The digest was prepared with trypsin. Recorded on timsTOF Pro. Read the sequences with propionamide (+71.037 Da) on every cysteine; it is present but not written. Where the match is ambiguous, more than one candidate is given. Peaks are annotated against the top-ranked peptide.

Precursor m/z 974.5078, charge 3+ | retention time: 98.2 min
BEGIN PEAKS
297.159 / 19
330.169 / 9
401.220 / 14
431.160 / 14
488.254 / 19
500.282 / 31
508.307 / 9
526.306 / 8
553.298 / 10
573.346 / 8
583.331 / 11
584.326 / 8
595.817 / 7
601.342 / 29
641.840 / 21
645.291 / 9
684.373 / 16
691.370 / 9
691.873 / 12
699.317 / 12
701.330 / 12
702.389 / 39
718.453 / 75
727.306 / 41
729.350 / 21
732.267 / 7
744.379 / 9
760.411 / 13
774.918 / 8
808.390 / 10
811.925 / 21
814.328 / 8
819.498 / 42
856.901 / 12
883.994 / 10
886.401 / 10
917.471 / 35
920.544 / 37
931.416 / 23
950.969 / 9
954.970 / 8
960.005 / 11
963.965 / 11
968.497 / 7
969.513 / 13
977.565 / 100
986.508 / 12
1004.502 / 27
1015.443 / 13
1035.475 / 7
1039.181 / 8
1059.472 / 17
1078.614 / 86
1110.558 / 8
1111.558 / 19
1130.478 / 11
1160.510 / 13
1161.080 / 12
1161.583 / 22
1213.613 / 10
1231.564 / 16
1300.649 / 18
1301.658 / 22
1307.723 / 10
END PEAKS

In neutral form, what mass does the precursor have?
2920.502 Da, which is the difference m/z − 1.00728 multiplied by 3.

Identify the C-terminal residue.
K = lysine.

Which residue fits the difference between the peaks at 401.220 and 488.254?
Here the gap is 87.034, a match for serine (S) with its residue mass of 87.032.

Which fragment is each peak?
401.220	b3
488.254	b4
508.307	y4
573.346	a5
583.331	b5-H2O
601.342	b5
684.373	b6-H2O
702.389	b6
718.453	y6
727.306	int. PAQWED
819.498	y7
917.471	b9
920.544	y8
950.969	y17-NH3^2+
968.497	prec-H2O^3+
977.565	y9
986.508	b10-H2O
1004.502	b10
1078.614	y10
1110.558	y21^2+
1161.080	y22^2+
1161.583	y22^2+ 13C
1300.649	b13
1301.658	b13 13C

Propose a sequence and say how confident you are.
LLCSITGGTSPAQWEDITGTTPLTFIK [99%]

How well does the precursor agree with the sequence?
Error +4.2 ppm vs. calculated m/z 974.5037.